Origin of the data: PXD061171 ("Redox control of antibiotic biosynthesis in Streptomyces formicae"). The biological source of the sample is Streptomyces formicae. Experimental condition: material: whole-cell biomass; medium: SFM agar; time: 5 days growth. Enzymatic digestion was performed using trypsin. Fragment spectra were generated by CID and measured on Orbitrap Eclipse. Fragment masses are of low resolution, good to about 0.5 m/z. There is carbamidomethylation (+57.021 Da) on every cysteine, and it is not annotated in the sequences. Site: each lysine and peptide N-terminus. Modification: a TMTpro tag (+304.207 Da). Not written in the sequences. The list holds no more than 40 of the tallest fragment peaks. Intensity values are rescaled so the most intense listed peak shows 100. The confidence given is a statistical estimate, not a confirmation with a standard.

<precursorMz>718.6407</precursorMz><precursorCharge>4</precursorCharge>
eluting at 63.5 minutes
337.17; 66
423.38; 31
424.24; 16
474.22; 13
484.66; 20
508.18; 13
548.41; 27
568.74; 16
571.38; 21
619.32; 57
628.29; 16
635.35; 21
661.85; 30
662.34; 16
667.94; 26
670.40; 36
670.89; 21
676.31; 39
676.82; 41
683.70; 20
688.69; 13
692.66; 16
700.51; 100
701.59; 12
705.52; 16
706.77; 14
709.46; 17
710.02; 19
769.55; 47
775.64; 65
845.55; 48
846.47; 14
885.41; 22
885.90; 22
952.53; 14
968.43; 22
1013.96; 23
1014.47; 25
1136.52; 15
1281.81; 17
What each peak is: 548.41 is y2 +PK | 635.35 is y3 +S | 845.55 is y5 +PL | 423.38 is y5++ | 667.94 is y7++ +GK | 775.64 is y9++ +NT | 952.53 is y12++ +PAW | 968.43 is b5 | 1136.52 is b7 +PA | 661.85 is b8++ +W | 769.55 is b10++ +NT | 1014.47 is b12++ +GK | 846.47 is y5 M+1
Candidate: CQSQCPAWNTGKPLSPK
Est. probability: 99%
Close rivals: none in contention
PTMs: only the fixed ones | Formula: C107[13C]21H206N28[15N]6O35S2 | Calculated monoisotopic mass: 2870.5353 Da | Precursor mass error: -0.6 ppm | Precursor neutral mass: 2870.534 Da | Stretches of unproven order: C1-C5, P6-A7, N9-T10, G11-K12, P13-L14, P16-K17